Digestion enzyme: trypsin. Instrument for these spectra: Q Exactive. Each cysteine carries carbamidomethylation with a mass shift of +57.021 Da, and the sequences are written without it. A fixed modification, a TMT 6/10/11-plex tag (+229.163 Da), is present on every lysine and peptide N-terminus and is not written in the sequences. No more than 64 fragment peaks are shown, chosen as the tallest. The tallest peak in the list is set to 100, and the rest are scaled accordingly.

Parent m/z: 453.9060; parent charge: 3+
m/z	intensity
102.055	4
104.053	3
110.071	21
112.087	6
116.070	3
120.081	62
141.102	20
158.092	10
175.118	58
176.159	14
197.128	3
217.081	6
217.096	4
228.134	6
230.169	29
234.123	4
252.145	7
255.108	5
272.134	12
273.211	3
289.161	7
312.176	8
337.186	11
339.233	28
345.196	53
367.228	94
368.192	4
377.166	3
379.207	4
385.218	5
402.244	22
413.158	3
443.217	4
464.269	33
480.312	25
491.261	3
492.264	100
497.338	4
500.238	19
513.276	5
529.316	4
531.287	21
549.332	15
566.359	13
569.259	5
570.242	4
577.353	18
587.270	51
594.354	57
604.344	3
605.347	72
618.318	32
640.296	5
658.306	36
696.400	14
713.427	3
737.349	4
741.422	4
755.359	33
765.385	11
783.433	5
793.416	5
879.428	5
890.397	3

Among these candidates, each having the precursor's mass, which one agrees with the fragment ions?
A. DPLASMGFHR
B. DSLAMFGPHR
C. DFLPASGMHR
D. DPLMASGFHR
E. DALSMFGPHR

C: DFLPASGMHR. Matching the b and y ions to the spectrum gives 3 for A, 3 for B, 10 for C, 3 for D and 4 for E.

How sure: 0.99
What each peak is: 104.053 -> M immonium | 110.071 -> H immonium | 112.087 -> R-NH3 immonium | 120.081 -> F immonium | 158.092 -> y1-NH3 | 175.118 -> y1 | 230.169 -> tag ion | 312.176 -> y2 | 345.196 -> b1 | 413.158 -> SGMH internal | 443.217 -> y3 | 464.269 -> a2 | 492.264 -> b2 | 500.238 -> y4 | 569.259 -> y5-H2O | 570.242 -> y5-NH3 | 577.353 -> a3 | 587.270 -> y5 | 605.347 -> b3 | 640.296 -> y6-H2O | 658.306 -> y6 | 737.349 -> y7-H2O | 755.359 -> y7